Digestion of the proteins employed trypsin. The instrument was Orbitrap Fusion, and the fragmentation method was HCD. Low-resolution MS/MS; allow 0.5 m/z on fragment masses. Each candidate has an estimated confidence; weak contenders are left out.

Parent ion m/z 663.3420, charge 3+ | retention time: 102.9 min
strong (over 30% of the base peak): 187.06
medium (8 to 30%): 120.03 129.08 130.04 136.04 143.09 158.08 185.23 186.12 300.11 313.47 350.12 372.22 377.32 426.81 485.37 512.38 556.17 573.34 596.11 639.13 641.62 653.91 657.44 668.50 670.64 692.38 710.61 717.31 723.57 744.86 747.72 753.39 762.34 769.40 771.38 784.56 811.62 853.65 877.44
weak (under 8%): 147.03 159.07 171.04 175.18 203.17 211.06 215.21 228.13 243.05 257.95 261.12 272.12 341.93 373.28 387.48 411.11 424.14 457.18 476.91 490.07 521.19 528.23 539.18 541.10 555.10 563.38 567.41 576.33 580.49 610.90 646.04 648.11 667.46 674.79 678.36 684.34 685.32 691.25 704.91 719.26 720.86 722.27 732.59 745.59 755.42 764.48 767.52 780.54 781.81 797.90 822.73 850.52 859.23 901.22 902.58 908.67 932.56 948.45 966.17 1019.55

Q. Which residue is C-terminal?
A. Residue: alanine (A).

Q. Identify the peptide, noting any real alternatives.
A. NAGELAQSVVAALREEYPA, probability 0.99

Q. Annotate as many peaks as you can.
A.
m/z 187.06: y2+
m/z 136.04: immonium Y
m/z 771.38: b8+
m/z 426.81: b9-H2O++
m/z 753.39: b8-H2O+
m/z 158.08: a2+
m/z 657.44: parent-H2O+++
m/z 485.37: b10++ or b5+
m/z 186.12: b2+
m/z 372.22: b4+
m/z 717.31: y13++
m/z 350.12: y3+
m/z 556.17: b6+ or b12++
m/z 877.44: y7+
m/z 1019.55: y9+
m/z 948.45: y8+
m/z 764.48: y6+
m/z 243.05: b3+
m/z 755.42: b15++
m/z 684.34: b7+
m/z 215.21: a3+

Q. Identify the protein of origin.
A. ParA family protein (HKX05_05250, A0A7Y7UT77, Sphingomonas sanguinis), residues 209 to 227.

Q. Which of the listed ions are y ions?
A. y2, y3, y6, y7, y8, y9 and y13.